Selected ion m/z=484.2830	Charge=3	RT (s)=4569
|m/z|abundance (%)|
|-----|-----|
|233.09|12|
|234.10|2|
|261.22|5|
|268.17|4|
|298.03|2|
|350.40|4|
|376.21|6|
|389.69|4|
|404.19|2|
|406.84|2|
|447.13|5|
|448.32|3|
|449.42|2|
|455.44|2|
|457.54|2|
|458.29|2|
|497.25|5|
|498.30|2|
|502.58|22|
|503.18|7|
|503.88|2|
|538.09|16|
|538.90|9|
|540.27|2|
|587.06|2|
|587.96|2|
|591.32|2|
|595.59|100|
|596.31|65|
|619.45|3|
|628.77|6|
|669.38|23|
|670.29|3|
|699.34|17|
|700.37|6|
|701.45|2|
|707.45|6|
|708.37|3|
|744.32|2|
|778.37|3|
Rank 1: LFDAPEAPLPSR(+6)K(+4)
Conf.: 99%
Lower-ranked matches: none
Modifications: a heavy SILAC label on R12 and a SILAC label on K13
Chemical formula: C60[13C]6H101[2H]4N17O19
Calculated monoisotopic mass: 1449.8225 Da
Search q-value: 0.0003
Source protein: Serine/threonine-protein kinase mTOR (MTOR, P42345)
Protein positions: 1121-1133
Taxon: Homo sapiens
Order not fixed by the main ion series: P5-E6, P8-L9, P10-K13
Ions assigned: 233.09 = a2+ | 261.22 = b2+ | 376.21 = b3+ | 389.69 = y7++ | 447.13 = b4+ | 497.25 = y4+ | 502.58 = y9++ | 538.09 = y10++ | 595.59 = y11++ | 669.38 = y12++ | 707.45 = y6+ | 708.37 = y6+ isotope | 744.32 = b7+ | 778.37 = y7+

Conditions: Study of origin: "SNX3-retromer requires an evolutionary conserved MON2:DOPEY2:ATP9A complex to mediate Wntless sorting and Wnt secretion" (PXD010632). The sample material stems from Homo sapiens. Sample conditions: strain: RPE-1; material: cell lysate; extract: GFP nanotrap immunoprecipitation; silac channels: GFP (light), GFP-SNX3 (medium), GFP-SNX12 (heavy). Digestion: trypsin. Mass spectrometer LTQ Orbitrap Velos, fragmentation CID. Expect fragment mass errors of up to 0.5 m/z.